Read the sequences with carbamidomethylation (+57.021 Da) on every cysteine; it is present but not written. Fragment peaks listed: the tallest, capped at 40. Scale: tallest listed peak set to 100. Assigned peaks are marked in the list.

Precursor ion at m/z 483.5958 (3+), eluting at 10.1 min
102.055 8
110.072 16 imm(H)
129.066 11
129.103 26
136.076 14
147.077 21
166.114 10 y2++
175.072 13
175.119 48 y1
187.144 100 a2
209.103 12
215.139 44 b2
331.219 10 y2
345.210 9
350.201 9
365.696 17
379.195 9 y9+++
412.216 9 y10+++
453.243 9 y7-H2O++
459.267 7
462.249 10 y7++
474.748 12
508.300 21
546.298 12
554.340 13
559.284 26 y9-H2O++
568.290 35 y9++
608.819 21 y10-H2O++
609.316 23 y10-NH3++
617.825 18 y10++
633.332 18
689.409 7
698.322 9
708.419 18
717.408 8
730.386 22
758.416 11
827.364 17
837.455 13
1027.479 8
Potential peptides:
  TIVPDRPSHDRR (very likely)
Formula: C60H101N23O19
Monoisotopic mass: 1447.7644 Da
Mass error: +0.8 ppm
Intensity explained: 53%
Backbone bonds with an ion: 5 of 11
Species: Frankia alni
Neutral mass: 1447.766 Da
Order not fixed by the main ion series: T1-I2, P4-D5, R6-D10

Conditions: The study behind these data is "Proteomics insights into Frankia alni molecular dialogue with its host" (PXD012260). Organism: Frankia alni ACN14a. Sample details: strain: ACN14a. Protease for the digest: trypsin. The mass spectrometer used for acquisition was Q Exactive.